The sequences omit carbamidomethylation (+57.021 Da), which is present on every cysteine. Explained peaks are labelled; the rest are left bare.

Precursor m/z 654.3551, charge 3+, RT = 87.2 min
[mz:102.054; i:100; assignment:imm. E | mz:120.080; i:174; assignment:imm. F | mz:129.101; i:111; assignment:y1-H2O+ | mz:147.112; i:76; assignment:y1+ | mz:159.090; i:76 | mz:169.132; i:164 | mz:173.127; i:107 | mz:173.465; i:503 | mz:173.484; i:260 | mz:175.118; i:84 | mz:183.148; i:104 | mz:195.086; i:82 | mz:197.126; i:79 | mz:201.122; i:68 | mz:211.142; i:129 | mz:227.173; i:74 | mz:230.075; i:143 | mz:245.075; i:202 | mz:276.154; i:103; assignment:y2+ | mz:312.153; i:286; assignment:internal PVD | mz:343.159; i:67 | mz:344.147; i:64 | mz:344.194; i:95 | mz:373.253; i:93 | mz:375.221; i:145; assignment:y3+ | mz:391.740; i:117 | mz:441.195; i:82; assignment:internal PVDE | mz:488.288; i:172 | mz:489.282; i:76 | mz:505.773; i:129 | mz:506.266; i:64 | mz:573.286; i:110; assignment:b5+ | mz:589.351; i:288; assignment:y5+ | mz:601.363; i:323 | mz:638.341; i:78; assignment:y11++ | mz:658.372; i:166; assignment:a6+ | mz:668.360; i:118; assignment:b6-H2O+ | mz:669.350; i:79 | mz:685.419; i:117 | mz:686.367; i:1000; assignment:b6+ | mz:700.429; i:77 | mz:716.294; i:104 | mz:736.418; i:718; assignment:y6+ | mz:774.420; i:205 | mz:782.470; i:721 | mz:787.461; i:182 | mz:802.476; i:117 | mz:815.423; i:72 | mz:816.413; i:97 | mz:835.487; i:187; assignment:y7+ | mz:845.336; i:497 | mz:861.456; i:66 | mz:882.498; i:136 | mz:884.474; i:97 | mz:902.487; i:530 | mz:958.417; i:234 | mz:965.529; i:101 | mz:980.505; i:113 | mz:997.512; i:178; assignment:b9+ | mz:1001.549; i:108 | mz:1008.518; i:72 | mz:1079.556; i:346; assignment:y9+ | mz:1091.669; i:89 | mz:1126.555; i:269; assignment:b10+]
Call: KIDSELPVDEVFTIVEK
Conf.: very high
Mods: none
Formula: C89H145N19O30
Error: +1.5 ppm
Protein match: Adenylate kinase isoenzyme 1 (AK1, A0A498LXQ7)
Neutral mass: 1960.043 Da
Probably co-isolated: GHYTEGAELVDSVLDVVR, charge 3, m/z 653.67; its peaks: 175.118: y1+, 195.086: b2+, 373.253: y3+, 601.363: y5+, 700.429: y6+, 716.294: b7+, 787.461: y7+, 845.336: b8+, 902.487: y8+, 958.417: b9+, 1001.549: y9+

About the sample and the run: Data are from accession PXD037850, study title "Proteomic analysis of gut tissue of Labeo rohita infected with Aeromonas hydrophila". Species sampled: Labeo rohita. Experimental condition: material: intestine tissue; treatment: vehicle (PBS injection); time: 48 hours post infection. Digested with trypsin. Fragment spectra were generated by HCD and measured on Orbitrap Fusion.